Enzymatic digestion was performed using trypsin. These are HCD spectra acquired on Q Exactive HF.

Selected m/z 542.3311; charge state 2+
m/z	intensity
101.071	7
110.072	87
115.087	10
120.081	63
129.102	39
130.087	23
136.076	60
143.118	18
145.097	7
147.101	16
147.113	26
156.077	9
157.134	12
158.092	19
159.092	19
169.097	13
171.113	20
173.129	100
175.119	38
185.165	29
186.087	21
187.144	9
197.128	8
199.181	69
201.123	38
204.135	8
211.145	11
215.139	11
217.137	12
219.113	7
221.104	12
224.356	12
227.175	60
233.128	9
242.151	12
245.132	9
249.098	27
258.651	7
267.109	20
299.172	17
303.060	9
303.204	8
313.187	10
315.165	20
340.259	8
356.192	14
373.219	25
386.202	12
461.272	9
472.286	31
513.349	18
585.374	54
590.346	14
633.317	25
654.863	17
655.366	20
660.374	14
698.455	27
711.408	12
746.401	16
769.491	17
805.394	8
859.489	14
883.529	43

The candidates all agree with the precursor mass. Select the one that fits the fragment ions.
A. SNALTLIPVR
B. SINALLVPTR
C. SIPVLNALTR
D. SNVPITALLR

Pick B, SINALLVPTR.

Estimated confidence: 0.99
Peak labels:
y1-NH3: 158.09
a2: 173.13
y1: 175.12
b2: 201.12
internal-INA: 299.17
b3: 315.17
y3-NH3: 356.19
y3: 373.22
b4: 386.20
y4: 472.29
y5: 585.37
y6: 698.46
y7: 769.49
y8: 883.53